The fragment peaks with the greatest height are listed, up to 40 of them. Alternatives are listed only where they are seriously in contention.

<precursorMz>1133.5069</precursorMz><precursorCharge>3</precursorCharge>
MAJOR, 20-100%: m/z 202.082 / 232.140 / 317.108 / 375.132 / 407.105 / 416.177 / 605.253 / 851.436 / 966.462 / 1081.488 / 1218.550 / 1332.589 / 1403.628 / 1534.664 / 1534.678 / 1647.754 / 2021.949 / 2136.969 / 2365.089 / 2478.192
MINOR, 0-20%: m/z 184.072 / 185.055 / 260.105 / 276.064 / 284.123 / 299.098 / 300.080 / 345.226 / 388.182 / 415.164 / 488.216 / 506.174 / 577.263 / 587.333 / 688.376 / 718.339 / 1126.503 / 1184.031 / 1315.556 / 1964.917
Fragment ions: 184.072 -> b2-H2O, 185.055 -> b2-NH3, 202.082 -> b2, 232.140 -> y2, 260.105 -> internal C[+57.0215]V, 276.064 -> internal DC[+57.0215], 299.098 -> b3-H2O, 300.080 -> b3-NH3, 317.108 -> b3, 345.226 -> y3, 375.132 -> internal DC[+57.0215]V, 388.182 -> a4, 407.105 -> internal MDC[+57.0215], 416.177 -> b4, 488.216 -> internal DC[+57.0215]VI, 506.174 -> internal VMDC[+57.0215], 688.376 -> y6, 851.436 -> y7, 966.462 -> y8, 1081.488 -> y9, 1126.503 -> y20^2+, 1218.550 -> y10, 1315.556 -> y11-NH3, 1332.589 -> y11, 1403.628 -> y12, 1534.664 -> y13, 1647.754 -> y14, 1964.917 -> y17, 2021.949 -> y18, 2136.969 -> y19, 2365.089 -> y21
Peptide: NSDVMDC[+57.0215]VILDDGGFLLMANHDDYTNQIGR, 99%
Chemical formula: C142H220N40O51S3; Bond coverage: 19 of 29; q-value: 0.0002

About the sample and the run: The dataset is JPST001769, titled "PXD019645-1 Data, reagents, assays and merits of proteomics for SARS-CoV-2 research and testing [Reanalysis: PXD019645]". Proteins were cut into peptides with trypsin. The instrument used was Orbitrap Fusion Lumos.